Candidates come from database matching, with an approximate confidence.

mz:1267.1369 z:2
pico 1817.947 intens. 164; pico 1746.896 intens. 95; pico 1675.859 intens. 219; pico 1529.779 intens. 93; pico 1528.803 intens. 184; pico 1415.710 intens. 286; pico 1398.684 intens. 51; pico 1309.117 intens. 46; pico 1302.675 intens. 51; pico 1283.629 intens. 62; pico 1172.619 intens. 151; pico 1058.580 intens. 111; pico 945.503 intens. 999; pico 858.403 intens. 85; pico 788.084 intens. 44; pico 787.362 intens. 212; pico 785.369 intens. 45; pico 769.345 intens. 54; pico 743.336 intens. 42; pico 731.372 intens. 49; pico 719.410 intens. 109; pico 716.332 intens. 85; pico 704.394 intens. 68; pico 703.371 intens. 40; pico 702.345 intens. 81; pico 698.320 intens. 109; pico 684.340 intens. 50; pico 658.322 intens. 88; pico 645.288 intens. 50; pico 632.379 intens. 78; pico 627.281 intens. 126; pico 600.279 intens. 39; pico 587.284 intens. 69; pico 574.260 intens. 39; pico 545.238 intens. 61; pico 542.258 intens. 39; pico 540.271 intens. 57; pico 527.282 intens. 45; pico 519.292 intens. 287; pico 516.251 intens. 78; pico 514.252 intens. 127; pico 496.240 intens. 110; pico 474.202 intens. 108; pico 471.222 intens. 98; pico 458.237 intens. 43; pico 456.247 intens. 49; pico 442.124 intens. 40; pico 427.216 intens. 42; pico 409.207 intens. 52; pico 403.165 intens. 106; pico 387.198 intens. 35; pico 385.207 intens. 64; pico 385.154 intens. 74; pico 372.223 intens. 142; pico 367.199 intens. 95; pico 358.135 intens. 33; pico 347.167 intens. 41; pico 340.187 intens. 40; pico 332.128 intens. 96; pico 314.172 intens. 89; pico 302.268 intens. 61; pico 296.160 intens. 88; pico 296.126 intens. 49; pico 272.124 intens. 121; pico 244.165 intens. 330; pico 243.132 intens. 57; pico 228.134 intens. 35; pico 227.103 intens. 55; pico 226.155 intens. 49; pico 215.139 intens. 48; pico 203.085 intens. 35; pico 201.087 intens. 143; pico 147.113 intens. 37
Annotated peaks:
m/z 147.113: y1
m/z 244.165: y2
m/z 372.223: y4
m/z 519.292: y5
m/z 632.379: y6
m/z 719.410: y7
m/z 945.503: y9
m/z 1058.580: y10
m/z 1172.619: y11
m/z 1415.710: y13
m/z 1528.803: y14
m/z 1675.859: y15
m/z 1746.896: y16
m/z 1817.947: y17
m/z 243.132: b2
m/z 314.172: b3
m/z 385.207: b4
m/z 514.252: b5
m/z 645.288: b6
m/z 716.332: b7
m/z 787.362: b8
m/z 858.403: b9
m/z 226.155: y2-H2O
m/z 1398.684: y13-NH3
m/z 296.160: b3-H2O
m/z 367.199: b4-H2O
m/z 496.240: b5-H2O
m/z 627.281: b6-H2O
m/z 698.320: b7-H2O
m/z 769.345: b8-H2O
m/z 215.139: a2
m/z 201.087: int(AE)
m/z 203.085: int(MA)
m/z 227.103: int(PE)
m/z 228.134: int(LN)
m/z 272.124: int(AAE)
m/z 332.128: int(AEM)
m/z 340.187: int(LPE)
m/z 358.135: int(NEN)
m/z 403.165: int(AAEM)
m/z 427.216: int(LPES)
m/z 471.222: int(LNEN)
ID: ELAAEMAAAFLNENLPESIFGAPK, 99%
Modifications: none | Elemental formula: C114H177N27O36S | Calculated mass: 2532.2570 Da | Error: +0.9 ppm | Source protein: Splicing factor 3B subunit 3 (SF3B3, Q15393) | Protein's organism: Homo sapiens | Order taken from the database: E1-L2, N12-E13, P16-E17, G21-A22

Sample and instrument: Species sampled: Homo sapiens. Sample details: material: cells; extract: streptavidin pull-down of biotinylated proteins. The sample was digested using trypsin. The instrument was Q Exactive HF. Peaks come from MaxQuant's processed lists, in which most multiply charged fragments are given as 1+.